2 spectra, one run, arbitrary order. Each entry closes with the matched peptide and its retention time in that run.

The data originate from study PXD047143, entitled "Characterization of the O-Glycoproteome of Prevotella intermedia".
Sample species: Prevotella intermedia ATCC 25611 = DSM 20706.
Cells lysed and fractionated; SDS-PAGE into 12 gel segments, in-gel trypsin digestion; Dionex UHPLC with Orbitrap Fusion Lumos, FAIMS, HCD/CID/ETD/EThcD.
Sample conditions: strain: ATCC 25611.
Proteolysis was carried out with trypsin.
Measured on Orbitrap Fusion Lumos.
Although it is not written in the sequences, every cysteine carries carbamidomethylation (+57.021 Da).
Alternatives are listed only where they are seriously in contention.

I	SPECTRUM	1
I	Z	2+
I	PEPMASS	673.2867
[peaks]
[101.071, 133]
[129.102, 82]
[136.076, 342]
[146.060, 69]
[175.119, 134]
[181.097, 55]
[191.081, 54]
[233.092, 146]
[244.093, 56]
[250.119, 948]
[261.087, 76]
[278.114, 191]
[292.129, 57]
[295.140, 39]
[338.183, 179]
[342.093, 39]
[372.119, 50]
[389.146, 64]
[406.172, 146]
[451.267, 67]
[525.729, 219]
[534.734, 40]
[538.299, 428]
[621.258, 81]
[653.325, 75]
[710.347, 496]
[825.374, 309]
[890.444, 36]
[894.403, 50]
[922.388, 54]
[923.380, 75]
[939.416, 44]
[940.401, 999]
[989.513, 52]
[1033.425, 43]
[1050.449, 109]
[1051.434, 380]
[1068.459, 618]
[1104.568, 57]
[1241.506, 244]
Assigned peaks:
- 101.071: immonium Q
- 136.076: immonium Y
- 175.119: y(1)
- 244.093: int. QN(deam)
- 250.119: a(2)
- 261.087: b(2)-NH3
- 278.114: b(2)
- 292.129: int. YQ
- 338.183: y(2)
- 389.146: b(3)-NH3
- 406.172: b(3)
- 451.267: y(3)
- 525.729: y(9)-H2O^2
- 534.734: y(9)^2
- 538.299: y(4)
- 653.325: y(5)
- 710.347: y(6)
- 825.374: y(7)
- 922.388: y(8)-H2O
- 923.380: y(8)-NH3
- 940.401: y(8)
- 1050.449: y(9)-H2O
- 1051.434: y(9)-NH3
- 1068.459: y(9)
Candidate sequences:
1) NYQN(deam)DGDSIYR (very high, 99%)
RT (min): 26.5

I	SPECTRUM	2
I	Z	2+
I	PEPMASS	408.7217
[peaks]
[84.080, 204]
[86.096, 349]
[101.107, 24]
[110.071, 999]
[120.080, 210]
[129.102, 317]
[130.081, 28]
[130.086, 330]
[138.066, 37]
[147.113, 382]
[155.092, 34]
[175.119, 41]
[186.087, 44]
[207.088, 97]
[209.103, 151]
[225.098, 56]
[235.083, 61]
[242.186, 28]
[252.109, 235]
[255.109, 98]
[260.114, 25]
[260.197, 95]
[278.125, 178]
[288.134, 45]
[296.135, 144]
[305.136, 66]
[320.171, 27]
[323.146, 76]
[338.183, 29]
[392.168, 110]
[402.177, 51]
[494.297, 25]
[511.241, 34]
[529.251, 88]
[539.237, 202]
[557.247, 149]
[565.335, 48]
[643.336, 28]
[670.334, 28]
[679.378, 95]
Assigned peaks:
- 84.080: immonium K-NH3
- 86.096: immonium L/I
- 101.107: immonium K
- 110.071: immonium H
- 120.080: immonium F
- 129.102: y(1)-H2O
- 130.086: y(1)-NH3
- 147.113: y(1)
- 186.087: int. NA
- 235.083: b(2)-NH3
- 242.186: y(2)-H2O
- 252.109: b(2)
- 260.197: y(2)
- 305.136: b(3)-H2O
- 323.146: b(3)
- 392.168: b(4)-H2O
- 494.297: y(4)
- 529.251: a(5)
- 539.237: b(5)-H2O
- 557.247: b(5)
- 565.335: y(5)
- 670.334: b(6)
- 679.378: y(6)
Candidate sequences:
1) HNASFLK (very high, 98%)
RT (min): 20.6